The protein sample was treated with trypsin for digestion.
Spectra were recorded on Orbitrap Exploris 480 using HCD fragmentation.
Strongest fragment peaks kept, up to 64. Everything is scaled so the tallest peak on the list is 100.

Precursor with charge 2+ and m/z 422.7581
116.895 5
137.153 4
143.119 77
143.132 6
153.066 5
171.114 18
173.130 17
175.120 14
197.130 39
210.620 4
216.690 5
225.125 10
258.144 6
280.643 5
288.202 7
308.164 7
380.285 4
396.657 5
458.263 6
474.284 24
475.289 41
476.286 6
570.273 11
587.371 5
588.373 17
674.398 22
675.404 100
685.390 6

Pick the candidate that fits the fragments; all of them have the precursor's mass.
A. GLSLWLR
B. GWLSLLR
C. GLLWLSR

A = GLSLWLR. Matching b and y ions: 7 for A, 2 for B and 3 for C.

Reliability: secure, 99%
Explained peaks: {"143.12": "a2", "171.11": "b2", "175.12": "y1", "258.14": "b3", "288.20": "y2", "474.28": "y3", "587.37": "y4", "674.40": "y5"}